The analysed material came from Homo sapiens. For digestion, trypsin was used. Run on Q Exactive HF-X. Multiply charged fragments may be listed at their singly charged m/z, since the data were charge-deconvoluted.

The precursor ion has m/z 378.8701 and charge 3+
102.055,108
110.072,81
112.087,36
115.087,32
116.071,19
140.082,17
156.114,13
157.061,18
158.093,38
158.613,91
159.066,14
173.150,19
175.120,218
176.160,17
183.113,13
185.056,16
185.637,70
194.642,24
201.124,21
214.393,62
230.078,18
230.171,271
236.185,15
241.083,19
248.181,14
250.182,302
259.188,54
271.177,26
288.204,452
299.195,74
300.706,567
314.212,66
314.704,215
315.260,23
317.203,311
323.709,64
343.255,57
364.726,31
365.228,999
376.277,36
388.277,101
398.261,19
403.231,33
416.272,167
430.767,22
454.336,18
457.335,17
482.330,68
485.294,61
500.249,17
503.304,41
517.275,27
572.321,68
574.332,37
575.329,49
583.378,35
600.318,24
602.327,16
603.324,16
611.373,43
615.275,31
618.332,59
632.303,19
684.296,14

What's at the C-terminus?
Arginine (R).

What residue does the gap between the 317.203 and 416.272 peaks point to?
It works out to 99.069, which fits valine (V) (residue mass 99.068).

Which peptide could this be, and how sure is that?
(tmt)-SVSDNDIR
Reliability: 99%
Next best: none

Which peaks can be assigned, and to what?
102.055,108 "none"
110.072,81 "none"
112.087,36 "imm R-NH3"
115.087,32 "none"
116.071,19 "none"
140.082,17 "none"
156.114,13 "none"
157.061,18 "none"
158.093,38 "y1-NH3"
158.613,91 "none"
159.066,14 "none"
173.150,19 "none"
175.120,218 "y1"
176.160,17 "none"
183.113,13 "none"
185.056,16 "none"
185.637,70 "none"
194.642,24 "none"
201.124,21 "none"
214.393,62 "none"
230.078,18 "none"
230.171,271 "intact tag"
236.185,15 "none"
241.083,19 "none"
248.181,14 "none"
250.182,302 "none"
259.188,54 "none"
271.177,26 "y2-NH3"
288.204,452 "y2"
299.195,74 "none"
300.706,567 "none"
314.212,66 "none"
314.704,215 "none"
315.260,23 "none"
317.203,311 "b1"
323.709,64 "none"
343.255,57 "none"
364.726,31 "none"
365.228,999 "none"
376.277,36 "none"
388.277,101 "a2"
398.261,19 "b2-H2O"
403.231,33 "y3"
416.272,167 "b2"
430.767,22 "none"
454.336,18 "none"
457.335,17 "none"
482.330,68 "none"
485.294,61 "b3-H2O"
500.249,17 "y4-NH3"
503.304,41 "b3"
517.275,27 "y4"
572.321,68 "none"
574.332,37 "none"
575.329,49 "none"
583.378,35 "none"
600.318,24 "b4-H2O"
602.327,16 "none"
603.324,16 "none"
611.373,43 "none"
615.275,31 "y5-NH3"
618.332,59 "b4"
632.303,19 "y5"
684.296,14 "none"